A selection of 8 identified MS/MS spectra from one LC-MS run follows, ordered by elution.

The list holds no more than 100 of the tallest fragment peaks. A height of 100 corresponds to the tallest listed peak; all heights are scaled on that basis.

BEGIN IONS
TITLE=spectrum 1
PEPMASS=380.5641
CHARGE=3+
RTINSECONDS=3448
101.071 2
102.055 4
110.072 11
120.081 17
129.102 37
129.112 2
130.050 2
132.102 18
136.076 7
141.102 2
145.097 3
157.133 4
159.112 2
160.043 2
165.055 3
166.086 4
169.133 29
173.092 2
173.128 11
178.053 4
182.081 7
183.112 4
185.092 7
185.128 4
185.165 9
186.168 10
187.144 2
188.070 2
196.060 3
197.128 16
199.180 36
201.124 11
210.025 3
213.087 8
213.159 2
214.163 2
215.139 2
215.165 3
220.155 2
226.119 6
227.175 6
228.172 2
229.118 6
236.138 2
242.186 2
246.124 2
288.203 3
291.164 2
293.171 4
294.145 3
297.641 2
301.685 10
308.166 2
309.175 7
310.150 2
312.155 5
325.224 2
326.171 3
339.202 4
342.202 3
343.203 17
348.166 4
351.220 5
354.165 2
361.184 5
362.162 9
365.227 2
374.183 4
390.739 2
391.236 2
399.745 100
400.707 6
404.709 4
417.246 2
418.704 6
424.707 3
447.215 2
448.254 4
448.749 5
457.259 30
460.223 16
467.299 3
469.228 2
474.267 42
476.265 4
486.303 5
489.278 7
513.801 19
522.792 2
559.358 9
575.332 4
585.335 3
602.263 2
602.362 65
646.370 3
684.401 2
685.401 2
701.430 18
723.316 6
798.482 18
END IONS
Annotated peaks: 399.745 [y7²⁺] | 602.362 [y5] | 474.267 [y4] | 199.180 [a2] | 457.259 [y8²⁺] | 169.133 [internal-PV-CO] | 513.801 [y9²⁺] | 701.430 [y6] | 132.102 [y1] | 798.482 [y7] | 197.128 [internal-PV] | 201.124 [internal-LD-CO] | 301.685 [y5²⁺] | 213.087 [internal-DP] | 185.092 [internal-DP-CO] | 229.118 [internal-LD] | 227.175 [b2] | 312.155 [internal-DPV] | 448.749 [y8-NH3²⁺] | 351.220 [y6²⁺] | 102.055 [imm E] | 448.254 [y8-H2O²⁺] | 293.171 [y5-NH3²⁺] | 288.203 [y2] | 342.202 [b3] | 326.171 [internal-LDP] | 585.335 [y5-NH3] | 391.236 [y7-NH3²⁺] | 325.224 [internal-PVK] | 390.739 [y7-H2O²⁺] | 417.246 [y3] | 228.172 [internal-VK] | 684.401 [y6-NH3] | 129.112 [imm R]
Best match: LLDPVKGERL [confident, 99%]
Modified residues: none | Formula: C51H90N14O15 | Calculated mass: 1138.6710 Da | Bonds covered: 9 of 9 | Observed mass: 1138.670 Da

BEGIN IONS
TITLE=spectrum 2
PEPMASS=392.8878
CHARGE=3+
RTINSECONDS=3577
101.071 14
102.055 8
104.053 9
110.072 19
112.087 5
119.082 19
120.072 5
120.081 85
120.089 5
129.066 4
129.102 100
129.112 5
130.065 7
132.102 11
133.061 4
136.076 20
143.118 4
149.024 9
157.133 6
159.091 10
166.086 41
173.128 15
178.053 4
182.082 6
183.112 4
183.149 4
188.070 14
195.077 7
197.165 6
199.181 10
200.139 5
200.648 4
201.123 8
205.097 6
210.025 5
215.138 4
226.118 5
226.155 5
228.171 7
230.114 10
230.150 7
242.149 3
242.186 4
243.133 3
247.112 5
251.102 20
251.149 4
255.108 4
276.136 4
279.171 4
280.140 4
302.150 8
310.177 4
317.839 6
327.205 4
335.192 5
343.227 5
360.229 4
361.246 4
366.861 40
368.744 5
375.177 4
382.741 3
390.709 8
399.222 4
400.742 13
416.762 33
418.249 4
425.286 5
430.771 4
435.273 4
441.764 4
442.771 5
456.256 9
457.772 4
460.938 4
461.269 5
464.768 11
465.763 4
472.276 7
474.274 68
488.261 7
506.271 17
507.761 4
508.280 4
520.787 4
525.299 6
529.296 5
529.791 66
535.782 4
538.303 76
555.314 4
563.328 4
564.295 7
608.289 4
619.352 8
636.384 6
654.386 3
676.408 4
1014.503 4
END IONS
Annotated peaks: 120.081 [imm F] | 538.303 [y8²⁺] | 474.274 [y7²⁺] | 529.791 [y8-NH3²⁺] | 166.086 [y1] | 416.762 [y6²⁺] | 101.071 [imm Q] | 230.114 [b2] | 529.296 [y8-H2O²⁺] | 129.112 [imm R] | 112.087 [imm R-NH3] | 465.763 [y7-NH3²⁺] | 563.328 [y4] | 418.249 [y3-NH3] | 435.273 [y3] | 279.171 [y2] | 676.408 [y5]
Best match: TQDRLQRLF [confident, 99%]
Modified residues: none | Formula: C51H85N17O15 | Calculated mass: 1175.6411 Da | Bonds covered: 8 of 8 | Observed mass: 1175.642 Da

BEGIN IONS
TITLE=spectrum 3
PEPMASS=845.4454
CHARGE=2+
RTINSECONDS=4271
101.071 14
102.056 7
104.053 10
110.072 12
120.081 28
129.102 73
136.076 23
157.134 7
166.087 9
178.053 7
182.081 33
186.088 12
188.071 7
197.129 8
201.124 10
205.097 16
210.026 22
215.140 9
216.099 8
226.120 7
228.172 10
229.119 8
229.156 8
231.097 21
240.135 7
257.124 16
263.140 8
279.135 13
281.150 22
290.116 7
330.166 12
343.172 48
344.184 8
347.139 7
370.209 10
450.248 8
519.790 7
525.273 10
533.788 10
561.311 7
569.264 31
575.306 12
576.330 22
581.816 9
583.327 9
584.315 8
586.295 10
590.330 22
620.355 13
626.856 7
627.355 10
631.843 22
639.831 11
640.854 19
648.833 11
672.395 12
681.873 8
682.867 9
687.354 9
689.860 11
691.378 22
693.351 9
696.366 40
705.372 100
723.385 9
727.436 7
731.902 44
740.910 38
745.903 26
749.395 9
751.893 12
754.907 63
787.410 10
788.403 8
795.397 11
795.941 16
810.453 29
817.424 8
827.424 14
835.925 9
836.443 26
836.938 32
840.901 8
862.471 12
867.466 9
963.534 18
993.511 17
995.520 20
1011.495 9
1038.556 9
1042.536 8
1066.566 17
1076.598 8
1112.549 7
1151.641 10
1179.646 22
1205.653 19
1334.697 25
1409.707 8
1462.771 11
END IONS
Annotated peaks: 705.372 [b13²⁺] | 754.907 [b14²⁺] | 343.172 [b3] | 696.366 [b13-H2O²⁺] | 182.081 [y1] | 836.938 [precursor-NH3²⁺] | 569.264 [b5] | 810.453 [b7] | 745.903 [b14-H2O²⁺] | 836.443 [precursor-H2O²⁺] | 136.076 [imm Y] | 1179.646 [b11] | 281.150 [y2] | 631.843 [b12-H2O²⁺] | 590.330 [b11²⁺] | 231.097 [internal-TE] | 995.520 [b9] | 640.854 [b12²⁺] | 1066.566 [b10] | 993.511 [y9] | 257.124 [internal-GQA] | 101.071 [imm Q] | 186.088 [internal-GQ] | 330.166 [internal-TEV] | 201.124 [internal-EV-CO] | 525.273 [b10-NH3²⁺] | 370.209 [internal-LGQA] | 533.788 [b10²⁺] | 581.816 [b11-NH3²⁺] | 867.466 [b8] | 215.140 [internal-LT] | 344.184 [internal-LTE] | 229.119 [internal-EV] | 197.129 [internal-LT-H2O] | 263.140 [y2-H2O] | 561.311 [y10²⁺] | 102.056 [imm E]
Best match: RGEPEKLGQALTEVY [confident, 99%]
Modified residues: none | Formula: C74H120N20O25 | Calculated mass: 1688.8733 Da | Bonds covered: 11 of 14 | Observed mass: 1688.876 Da

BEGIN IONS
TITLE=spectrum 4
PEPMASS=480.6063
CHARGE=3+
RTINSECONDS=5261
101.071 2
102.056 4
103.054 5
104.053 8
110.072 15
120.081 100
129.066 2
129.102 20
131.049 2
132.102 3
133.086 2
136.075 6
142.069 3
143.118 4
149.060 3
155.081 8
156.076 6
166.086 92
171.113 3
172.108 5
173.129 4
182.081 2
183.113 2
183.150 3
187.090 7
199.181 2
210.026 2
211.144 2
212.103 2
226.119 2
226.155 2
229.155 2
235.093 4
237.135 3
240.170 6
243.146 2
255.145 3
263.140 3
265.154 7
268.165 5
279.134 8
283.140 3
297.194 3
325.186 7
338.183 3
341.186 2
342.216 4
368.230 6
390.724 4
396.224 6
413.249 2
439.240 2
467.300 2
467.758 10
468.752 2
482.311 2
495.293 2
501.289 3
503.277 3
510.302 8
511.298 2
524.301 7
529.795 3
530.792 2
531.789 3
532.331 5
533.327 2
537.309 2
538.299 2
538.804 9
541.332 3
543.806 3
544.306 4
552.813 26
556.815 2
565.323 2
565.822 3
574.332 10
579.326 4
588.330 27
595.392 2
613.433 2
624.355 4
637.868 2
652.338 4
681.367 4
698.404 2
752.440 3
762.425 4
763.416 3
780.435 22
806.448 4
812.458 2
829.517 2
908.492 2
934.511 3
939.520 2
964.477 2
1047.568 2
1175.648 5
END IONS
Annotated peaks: 120.081 [imm F] | 166.086 [y1] | 588.330 [b12²⁺] | 552.813 [b11²⁺] | 780.435 [b7] | 110.072 [imm H] | 467.758 [b9²⁺] | 155.081 [internal-PG] | 325.186 [internal-PGIG] | 524.301 [b10²⁺] | 265.154 [y2] | 396.224 [internal-PGIGA] | 268.165 [internal-PGI] | 1175.648 [b12] | 390.724 [b7²⁺] | 681.367 [b6] | 544.306 [b5] | 762.425 [b7-H2O] | 579.326 [b12-H2O²⁺] | 143.118 [internal-GI-CO] | 752.440 [a7] | 543.806 [b11-H2O²⁺] | 237.135 [internal-HV] | 338.183 [internal-THV] | 171.113 [internal-GI] | 763.416 [b7-NH3] | 934.511 [b9] | 341.186 [b6²⁺] | 495.293 [internal-PGIGAV] | 226.119 [b2-NH3] | 101.071 [internal-GA-CO] | 129.066 [internal-GA] | 637.868 [b13²⁺] | 243.146 [b2]
Best match: KNSLTHVPGIGAVF [confident, 99%]
Modified residues: none | Formula: C66H106N18O18 | Calculated mass: 1438.7932 Da | Bonds covered: 9 of 13 | Observed mass: 1438.797 Da

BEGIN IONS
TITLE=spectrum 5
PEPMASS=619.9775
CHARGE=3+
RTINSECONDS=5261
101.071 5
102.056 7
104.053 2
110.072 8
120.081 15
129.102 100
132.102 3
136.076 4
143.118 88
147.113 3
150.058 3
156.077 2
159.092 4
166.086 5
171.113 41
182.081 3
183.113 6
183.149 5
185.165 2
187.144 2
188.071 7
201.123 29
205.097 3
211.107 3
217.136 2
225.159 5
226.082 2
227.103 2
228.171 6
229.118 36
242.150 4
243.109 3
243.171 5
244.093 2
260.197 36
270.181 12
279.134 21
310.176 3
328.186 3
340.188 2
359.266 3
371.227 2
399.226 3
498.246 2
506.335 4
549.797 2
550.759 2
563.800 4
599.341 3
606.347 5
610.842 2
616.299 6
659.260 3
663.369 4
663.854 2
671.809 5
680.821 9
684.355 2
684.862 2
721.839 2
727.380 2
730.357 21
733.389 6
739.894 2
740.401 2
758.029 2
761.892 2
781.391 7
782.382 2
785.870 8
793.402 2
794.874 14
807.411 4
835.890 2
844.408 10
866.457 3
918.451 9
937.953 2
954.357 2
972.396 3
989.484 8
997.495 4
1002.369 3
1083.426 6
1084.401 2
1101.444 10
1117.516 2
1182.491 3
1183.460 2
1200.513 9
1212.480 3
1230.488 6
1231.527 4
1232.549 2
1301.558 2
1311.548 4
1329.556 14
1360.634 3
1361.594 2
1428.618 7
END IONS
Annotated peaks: 143.118 [a2] | 171.113 [b2] | 260.197 [y2] | 229.118 [internal-VE] | 201.123 [internal-VE-CO] | 730.357 [y12²⁺] | 120.081 [imm F] | 794.874 [y13²⁺] | 270.181 [b3] | 844.408 [y14²⁺] | 918.451 [y7] | 680.821 [y11²⁺] | 785.870 [y13-H2O²⁺] | 110.072 [imm H] | 989.484 [y8] | 781.391 [y6] | 102.056 [imm E] | 228.171 [internal-VK] | 616.299 [y10²⁺] | 101.071 [imm Q] | 671.809 [y11-H2O²⁺] | 243.171 [y2-NH3] | 506.335 [y4] | 132.102 [y1] | 310.176 [internal-VEV-H2O] | 328.186 [internal-VEV] | 243.109 [internal-NQ] | 399.226 [b4] | 1360.634 [y11] | 211.107 [internal-VE-H2O] | 359.266 [y3] | 244.093 [internal-EN] | 721.839 [y12-NH3²⁺] | 226.082 [internal-EN-H2O] | 371.227 [a4] | 835.890 [y14-NH3²⁺] | 550.759 [y9-NH3²⁺]
Best match: GIVEVENQAHC[Carbamidomethyl]DFVKL [confident, 99%]
Modified residues: carbamidomethylation on C11 | Formula: C81H128N22O26S | Calculated mass: 1856.9091 Da | Bonds covered: 12 of 15 | Observed mass: 1856.911 Da

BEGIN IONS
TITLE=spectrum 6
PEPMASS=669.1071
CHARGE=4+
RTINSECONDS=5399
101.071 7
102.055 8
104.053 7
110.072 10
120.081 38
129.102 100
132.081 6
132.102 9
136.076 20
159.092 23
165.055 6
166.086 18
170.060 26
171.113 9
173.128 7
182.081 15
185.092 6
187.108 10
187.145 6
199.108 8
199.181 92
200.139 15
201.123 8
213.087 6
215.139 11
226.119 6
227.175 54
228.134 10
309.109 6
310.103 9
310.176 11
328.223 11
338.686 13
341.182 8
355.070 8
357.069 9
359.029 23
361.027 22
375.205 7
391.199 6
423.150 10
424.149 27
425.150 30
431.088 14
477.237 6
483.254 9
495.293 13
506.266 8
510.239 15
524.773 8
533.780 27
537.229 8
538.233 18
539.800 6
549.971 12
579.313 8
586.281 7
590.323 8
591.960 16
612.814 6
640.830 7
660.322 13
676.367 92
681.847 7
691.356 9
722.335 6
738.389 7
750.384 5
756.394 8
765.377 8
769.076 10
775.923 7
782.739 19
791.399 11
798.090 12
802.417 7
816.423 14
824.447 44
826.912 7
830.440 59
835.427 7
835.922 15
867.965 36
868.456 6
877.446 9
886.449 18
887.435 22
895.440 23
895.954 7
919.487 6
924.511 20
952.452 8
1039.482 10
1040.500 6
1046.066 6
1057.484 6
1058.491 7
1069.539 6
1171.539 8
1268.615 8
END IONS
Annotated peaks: 199.181 [a2] | 676.367 [y6] | 227.175 [b2] | 120.081 [imm F] | 533.780 [y9²⁺] | 136.076 [imm Y] | 782.739 [y21³⁺] | 182.081 [y1] | 816.423 [y22³⁺] | 338.686 [y6²⁺] | 495.293 [internal-PPTAK] | 310.176 [y2] | 328.223 [b3] | 791.399 [y7] | 110.072 [imm H] | 691.356 [y12²⁺] | 590.323 [b11²⁺] | 1268.615 [y11] | 102.055 [imm E] | 341.182 [internal-KDP] | 524.773 [y9-H2O²⁺] | 579.313 [y5] | 919.487 [y8] | 391.199 [internal-DFK] | 750.384 [y20³⁺]
Best match: LITPSEKSVHSLISDFKDPPTAKY [confident, 99%]
Modified residues: none | Formula: C122H193N29O38 | Calculated mass: 2672.4061 Da | Bonds covered: 13 of 23 | Observed mass: 2672.399 Da

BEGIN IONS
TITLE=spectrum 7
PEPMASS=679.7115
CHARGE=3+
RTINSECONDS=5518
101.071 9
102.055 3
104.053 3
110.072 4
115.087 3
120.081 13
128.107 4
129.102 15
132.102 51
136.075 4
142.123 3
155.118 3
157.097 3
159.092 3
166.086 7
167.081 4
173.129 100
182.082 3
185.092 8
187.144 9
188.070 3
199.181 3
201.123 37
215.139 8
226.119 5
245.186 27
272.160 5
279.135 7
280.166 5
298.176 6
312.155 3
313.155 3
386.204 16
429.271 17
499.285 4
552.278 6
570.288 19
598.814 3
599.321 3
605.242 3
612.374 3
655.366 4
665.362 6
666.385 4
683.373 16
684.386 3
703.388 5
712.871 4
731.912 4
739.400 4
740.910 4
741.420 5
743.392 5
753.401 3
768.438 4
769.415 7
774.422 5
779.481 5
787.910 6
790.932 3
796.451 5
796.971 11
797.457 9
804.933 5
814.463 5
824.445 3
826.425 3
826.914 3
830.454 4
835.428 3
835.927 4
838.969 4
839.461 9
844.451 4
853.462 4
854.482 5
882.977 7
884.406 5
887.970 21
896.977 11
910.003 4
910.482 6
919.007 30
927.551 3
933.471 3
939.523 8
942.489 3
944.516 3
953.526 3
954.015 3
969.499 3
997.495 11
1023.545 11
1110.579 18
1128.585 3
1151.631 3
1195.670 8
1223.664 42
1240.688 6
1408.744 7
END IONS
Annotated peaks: 173.129 [a2] | 132.102 [y1] | 1223.664 [b11] | 201.123 [b2] | 919.007 [y17²⁺] | 245.186 [y2] | 887.970 [b17-H2O²⁺] | 1110.579 [b10] | 429.271 [y4] | 386.204 [internal-KEGA] | 896.977 [b17²⁺] | 796.971 [y15²⁺] | 997.495 [b9] | 185.092 [internal-PS] | 1195.670 [a11] | 769.415 [b14²⁺] | 298.176 [internal-PSL] | 280.166 [internal-PSL-H2O] | 226.119 [internal-GAP] | 854.482 [y16²⁺] | 796.451 [y8-H2O] | 814.463 [y8] | 884.406 [b8] | 804.933 [b15²⁺] | 740.910 [b13²⁺] | 844.451 [b16-H2O²⁺] | 167.081 [internal-PS-H2O] | 853.462 [b16²⁺] | 910.003 [y17-H2O²⁺] | 927.551 [y9] | 953.526 [b18²⁺] | 102.055 [imm E] | 969.499 [a9] | 944.516 [b18-H2O²⁺] | 157.097 [internal-PS-CO] | 312.155 [b3-H2O]
Best match: TVEDGPREILIKEGAPSLL [confident, 99%]
Modified residues: none | Formula: C90H153N23O30 | Calculated mass: 2036.1154 Da | Bonds covered: 13 of 18 | Observed mass: 2036.113 Da

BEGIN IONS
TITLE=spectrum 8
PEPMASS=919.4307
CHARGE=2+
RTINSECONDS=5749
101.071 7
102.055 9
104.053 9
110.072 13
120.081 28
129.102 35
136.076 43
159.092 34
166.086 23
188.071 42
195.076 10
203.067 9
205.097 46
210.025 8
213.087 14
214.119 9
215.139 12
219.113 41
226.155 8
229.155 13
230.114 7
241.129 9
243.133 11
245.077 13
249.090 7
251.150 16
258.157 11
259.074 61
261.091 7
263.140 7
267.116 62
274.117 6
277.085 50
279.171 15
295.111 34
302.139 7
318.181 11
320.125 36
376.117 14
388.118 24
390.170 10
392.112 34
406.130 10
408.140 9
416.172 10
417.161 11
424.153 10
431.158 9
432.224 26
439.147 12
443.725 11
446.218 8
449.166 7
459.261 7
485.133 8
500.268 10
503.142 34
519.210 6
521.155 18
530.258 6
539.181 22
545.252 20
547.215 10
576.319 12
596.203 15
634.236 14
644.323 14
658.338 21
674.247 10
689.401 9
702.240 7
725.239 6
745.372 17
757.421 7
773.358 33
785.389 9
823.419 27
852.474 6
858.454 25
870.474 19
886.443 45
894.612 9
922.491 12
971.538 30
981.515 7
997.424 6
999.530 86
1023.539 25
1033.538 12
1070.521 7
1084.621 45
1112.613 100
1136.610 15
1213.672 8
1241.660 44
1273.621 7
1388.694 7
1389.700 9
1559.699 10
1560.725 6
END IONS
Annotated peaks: 267.116 [a2] | 136.076 [imm Y] | 295.111 [b2] | 120.081 [imm F] | 823.419 [y7] | 1023.539 [y9] | 166.086 [y1] | 539.181 [b4] | 279.171 [y2] | 1136.610 [y10] | 922.491 [y8] | 1559.699 [b13] | 424.153 [b3] | 674.247 [a5] | 102.055 [imm E] | 104.053 [imm M] | 702.240 [b5] | 997.424 [b8-H2O]
Best match: YMEDYLTVKTGEEIF [confident, 99%]
Modified residues: none | Formula: C84H124N16O28S | Calculated mass: 1836.8492 Da | Bonds covered: 9 of 14 | Observed mass: 1836.847 Da

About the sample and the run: Sample origin: Homo sapiens. Sample conditions: material: prefrontal cortex, sarkosyl-insoluble filament extract; clinical group: FTLD-TDP type C; extract: sarkosyl-insoluble, chymotrypsin digest; fraction: 3. Cleavage enzyme: chymotrypsin. Spectra were acquired by HCD fragmentation; the instrument was Q Exactive Plus.